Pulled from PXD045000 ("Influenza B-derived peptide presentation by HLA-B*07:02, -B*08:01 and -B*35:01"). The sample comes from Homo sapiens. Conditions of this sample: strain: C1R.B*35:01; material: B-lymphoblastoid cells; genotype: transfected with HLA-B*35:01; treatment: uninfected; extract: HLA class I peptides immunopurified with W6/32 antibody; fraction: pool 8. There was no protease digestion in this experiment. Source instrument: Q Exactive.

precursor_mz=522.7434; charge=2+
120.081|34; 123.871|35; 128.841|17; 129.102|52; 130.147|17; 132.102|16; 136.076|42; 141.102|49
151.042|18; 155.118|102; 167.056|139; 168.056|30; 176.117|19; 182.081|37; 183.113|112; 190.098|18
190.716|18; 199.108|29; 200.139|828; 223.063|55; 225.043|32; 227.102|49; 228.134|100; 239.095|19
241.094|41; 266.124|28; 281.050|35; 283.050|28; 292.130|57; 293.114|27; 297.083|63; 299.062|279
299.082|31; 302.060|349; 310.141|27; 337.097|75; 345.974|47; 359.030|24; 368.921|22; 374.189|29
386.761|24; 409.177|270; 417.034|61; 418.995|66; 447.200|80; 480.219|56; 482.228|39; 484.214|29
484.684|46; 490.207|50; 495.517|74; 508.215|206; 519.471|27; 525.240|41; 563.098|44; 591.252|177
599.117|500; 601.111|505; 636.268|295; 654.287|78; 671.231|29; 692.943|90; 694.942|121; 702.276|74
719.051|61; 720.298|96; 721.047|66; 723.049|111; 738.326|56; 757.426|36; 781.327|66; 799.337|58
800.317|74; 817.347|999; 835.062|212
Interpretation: NIPEGSHQY - 99%
Monoisotopic mass: 1043.4672 Da | Share of listed intensity explained: 39% | Bond coverage: 6 of 8 | Observed mass: 1043.472 Da | Residues the ladder does not order: N1-I2, G5-S6
Fragment matches: 182.081 = y(1); 310.141 = y(2); 447.200 = y(3); 591.252 = y(5); 720.298 = y(6); 817.347 = y(7); 409.177 = y(7)^2; 228.134 = b(2); 292.130 = y(2)-18; 293.114 = y(2)-17; 799.337 = y(7)-18; 800.317 = y(7)-17; 200.139 = a(2); 508.215 = int. PEGSH; 136.076 = immonium Y